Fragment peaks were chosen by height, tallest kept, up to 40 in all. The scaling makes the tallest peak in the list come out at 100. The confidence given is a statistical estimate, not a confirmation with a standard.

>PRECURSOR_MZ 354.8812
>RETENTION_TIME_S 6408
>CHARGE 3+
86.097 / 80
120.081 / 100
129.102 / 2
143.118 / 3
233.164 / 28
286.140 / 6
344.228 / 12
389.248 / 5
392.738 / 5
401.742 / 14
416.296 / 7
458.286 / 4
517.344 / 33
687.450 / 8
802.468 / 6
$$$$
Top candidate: FIDGLTIRK - 0.50; alternatively FLDGLTIRK - 0.50
Leucine and isoleucine cannot be told apart here.
Marked peaks (best match): immonium F at 120.081; immonium L/I at 86.097; y4 at 517.344; a2 at 233.164; y7(2+) at 401.742; y6(2+) at 344.228; y6 at 687.450; y3 at 416.296; int. IDG at 286.140; y7 at 802.468; y7-H2O(2+) at 392.738; y8(2+) at 458.286; y1-H2O at 129.102

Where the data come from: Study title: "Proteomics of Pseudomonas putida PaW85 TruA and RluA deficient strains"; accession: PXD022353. Sample origin: Pseudomonas putida KT2440. The sample: strain: PaW85 (KT2440 isogenic); material: whole cells; genotype: rluA deletion; medium: M9 glucose + casamino acids; time: mid-log phase. The peptides come from proteins digested with trypsin. Mass spectrometer: LTQ Orbitrap XL.